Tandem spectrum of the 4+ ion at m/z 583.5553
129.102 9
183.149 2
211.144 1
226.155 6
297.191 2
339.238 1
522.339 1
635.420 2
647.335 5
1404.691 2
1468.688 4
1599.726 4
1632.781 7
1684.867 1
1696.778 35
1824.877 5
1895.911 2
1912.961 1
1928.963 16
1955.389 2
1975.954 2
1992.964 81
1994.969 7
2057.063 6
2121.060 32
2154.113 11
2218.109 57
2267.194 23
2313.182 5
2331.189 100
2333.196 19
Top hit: LPKPAKPMSQMRM[Oxidation]ATPMLMR
Match confidence: tentative
Competing matches: LPKPAKPMSQM[Oxidation]RMATPMLMR [doubtful]; LPKPAKPM[Oxidation]SQMRMATPMLMR [doubtful]
Localization is not certain.
Observed mass: 2330.192 Da
Ions assigned under the best match: 647.335 [y5]; 1468.688 [y12]; 1599.726 [y13]; 1696.778 [y14]; 1824.877 [y15]; 1895.911 [y16]; 1992.964 [y17]; 2121.060 [y18]; 2218.109 [y19]; 211.144 [b2]; 339.238 [b3]; 635.420 [b6]; 1684.867 [b15]; 1912.961 [b17]; 1404.691 [y12-CH4SO]; 1632.781 [y14-CH4SO]; 1928.963 [y17-CH4SO]; 1975.954 [y17-NH3]; 2057.063 [y18-CH4SO]; 2154.113 [y19-CH4SO]; 183.149 [a2]; 2331.189 [p]; 226.155 [int(PK)]; 297.191 [int(KPA)]; 522.339 [int(PKPAK)]

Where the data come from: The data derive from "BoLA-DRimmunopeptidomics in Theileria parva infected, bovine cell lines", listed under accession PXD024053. The sample was sourced from Bos taurus. Enzyme field: none; sample not digested.